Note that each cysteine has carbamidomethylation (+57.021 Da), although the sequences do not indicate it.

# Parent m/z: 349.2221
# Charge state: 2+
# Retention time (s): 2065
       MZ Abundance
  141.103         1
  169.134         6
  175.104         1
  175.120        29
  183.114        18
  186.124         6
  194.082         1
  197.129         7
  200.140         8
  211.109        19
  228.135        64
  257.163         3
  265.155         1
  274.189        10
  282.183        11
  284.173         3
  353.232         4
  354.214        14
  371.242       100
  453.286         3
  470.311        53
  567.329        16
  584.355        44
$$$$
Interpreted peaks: 175.120: y1, 274.189: y2, 371.242: y3, 470.311: y4, 584.355: y5, 228.135: b2, 257.163: y2-NH3, 353.232: y3-H2O, 354.214: y3-NH3, 453.286: y4-NH3, 567.329: y5-NH3, 211.109: b2-NH3, 200.140: a2, 169.134: internal VP-CO, 197.129: internal VP
Assignment: LNVPVR
Certainty: 0.70
Close rivals: INVPVR, probability 0.25
The I/L forms fit the peaks equally well.
Precursor neutral mass: 696.430 Da

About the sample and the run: Organism of origin: Homo sapiens. Proteins were subjected to digestion with trypsin. For these spectra the fragmentation method was HCD.